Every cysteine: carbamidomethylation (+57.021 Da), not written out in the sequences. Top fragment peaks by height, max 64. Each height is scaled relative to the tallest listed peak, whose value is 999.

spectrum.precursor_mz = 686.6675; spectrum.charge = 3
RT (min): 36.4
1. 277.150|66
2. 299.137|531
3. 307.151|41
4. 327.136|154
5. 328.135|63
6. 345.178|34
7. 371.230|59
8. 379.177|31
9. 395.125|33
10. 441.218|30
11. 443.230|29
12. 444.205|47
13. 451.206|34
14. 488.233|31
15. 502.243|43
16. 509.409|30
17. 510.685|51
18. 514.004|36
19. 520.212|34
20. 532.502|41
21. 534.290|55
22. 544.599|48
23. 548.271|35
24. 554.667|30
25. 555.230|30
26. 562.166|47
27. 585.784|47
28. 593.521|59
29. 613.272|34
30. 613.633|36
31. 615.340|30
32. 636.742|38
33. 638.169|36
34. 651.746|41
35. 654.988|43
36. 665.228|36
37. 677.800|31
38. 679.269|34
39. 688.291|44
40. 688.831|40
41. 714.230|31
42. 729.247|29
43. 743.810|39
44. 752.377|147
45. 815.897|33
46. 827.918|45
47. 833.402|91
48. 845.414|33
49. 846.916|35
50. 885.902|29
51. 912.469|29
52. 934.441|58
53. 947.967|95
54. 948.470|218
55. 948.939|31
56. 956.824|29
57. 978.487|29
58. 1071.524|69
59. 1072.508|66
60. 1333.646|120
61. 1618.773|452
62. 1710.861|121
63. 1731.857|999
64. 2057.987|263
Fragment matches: 299.137 is a(2) | 327.136 is b(2) | 585.784 is y(11)++ | 752.377 is y(14)++ | 833.402 is y(8) | 934.441 is y(9) | 947.967 is y(17)++ | 1071.524 is y(10) | 1333.646 is y(12) | 1618.773 is y(15) | 1731.857 is y(16) | 2057.987 is p
Candidates:
* YYLN[Deamidated]GLYVHTVNEGGETK | 98%
PTMs: deamidation on N4
Monoisotopic mass: 2056.9742 Da
Intensity explained: 57%
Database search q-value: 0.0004
Protein: Beta sliding clamp (dnaN, B8GXP6)
Position in protein: 154-171
Taxon: Caulobacter vibrioides
Order not fixed by the main ion series: G5-L6, V11-K18

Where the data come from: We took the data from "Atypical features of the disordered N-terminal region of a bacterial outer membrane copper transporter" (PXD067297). Sample species: Caulobacter vibrioides NA1000. Recorded for this sample: strain: NA1000; medium: PYE. Proteins were digested with trypsin. Measured on timsTOF Pro.